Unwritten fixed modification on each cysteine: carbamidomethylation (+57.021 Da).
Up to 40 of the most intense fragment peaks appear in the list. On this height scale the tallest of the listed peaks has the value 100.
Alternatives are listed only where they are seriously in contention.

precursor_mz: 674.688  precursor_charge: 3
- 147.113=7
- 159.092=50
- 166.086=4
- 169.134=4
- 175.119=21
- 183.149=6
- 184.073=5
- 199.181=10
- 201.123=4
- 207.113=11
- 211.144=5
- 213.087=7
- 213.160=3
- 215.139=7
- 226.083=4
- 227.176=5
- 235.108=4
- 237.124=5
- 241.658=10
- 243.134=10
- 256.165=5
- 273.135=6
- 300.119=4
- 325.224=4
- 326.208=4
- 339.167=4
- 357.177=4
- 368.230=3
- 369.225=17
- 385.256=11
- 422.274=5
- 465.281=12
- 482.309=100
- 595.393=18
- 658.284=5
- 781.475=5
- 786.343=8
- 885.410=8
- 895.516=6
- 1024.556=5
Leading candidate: MPDSVQQVLENWIPPLR (very strong, 99%)
PTMs: none
Calculated mass: 2021.0404 Da
Matched intensity: 75%
Cleavages seen: 10 of 16
Residues the ladder does not order: M1-Q6, P15-L16
Fragment ions: 159.09 -> imm. W; 175.12 -> y1+; 183.15 -> IP-CO internal; 211.14 -> IP internal; 213.09 -> PD internal; 213.16 -> VL internal; 215.14 -> LE-CO internal; 241.66 -> y4++; 243.13 -> LE internal; 300.12 -> PDS internal; 339.17 -> LEN-H2O internal; 357.18 -> LEN internal; 368.23 -> y3-NH3+; 385.26 -> y3+; 465.28 -> y4-NH3+; 482.31 -> y4+; 595.39 -> y5+; 658.28 -> b6+; 781.48 -> y6+; 786.34 -> b7+; 885.41 -> b8+; 895.52 -> y7+; 1024.56 -> y8+

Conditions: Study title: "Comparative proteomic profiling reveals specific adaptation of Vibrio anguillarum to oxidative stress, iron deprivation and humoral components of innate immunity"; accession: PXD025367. Experimental condition: organism: Vibrio anguillarum. Proteins were subjected to digestion with trypsin. Instrument and fragmentation method: Q Exactive, HCD.